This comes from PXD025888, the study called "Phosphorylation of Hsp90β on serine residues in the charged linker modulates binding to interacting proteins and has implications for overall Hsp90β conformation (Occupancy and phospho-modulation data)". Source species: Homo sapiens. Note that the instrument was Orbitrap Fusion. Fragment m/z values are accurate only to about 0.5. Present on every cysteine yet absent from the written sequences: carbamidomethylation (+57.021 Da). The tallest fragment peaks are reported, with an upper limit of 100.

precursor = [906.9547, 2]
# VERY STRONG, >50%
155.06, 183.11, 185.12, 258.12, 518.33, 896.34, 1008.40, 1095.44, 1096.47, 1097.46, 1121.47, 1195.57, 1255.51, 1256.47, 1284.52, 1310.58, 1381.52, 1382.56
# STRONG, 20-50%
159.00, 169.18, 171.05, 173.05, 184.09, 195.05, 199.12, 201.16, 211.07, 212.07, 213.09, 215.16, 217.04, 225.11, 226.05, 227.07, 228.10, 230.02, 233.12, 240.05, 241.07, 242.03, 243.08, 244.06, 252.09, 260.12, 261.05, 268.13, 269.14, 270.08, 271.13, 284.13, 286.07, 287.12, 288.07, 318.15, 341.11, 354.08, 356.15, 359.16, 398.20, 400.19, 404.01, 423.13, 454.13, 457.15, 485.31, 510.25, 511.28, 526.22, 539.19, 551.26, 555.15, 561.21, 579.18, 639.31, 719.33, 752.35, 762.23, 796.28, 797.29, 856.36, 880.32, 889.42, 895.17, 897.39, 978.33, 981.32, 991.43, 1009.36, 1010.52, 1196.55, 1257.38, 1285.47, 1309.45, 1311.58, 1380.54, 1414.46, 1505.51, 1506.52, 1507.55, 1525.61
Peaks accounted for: -
Best match: unknown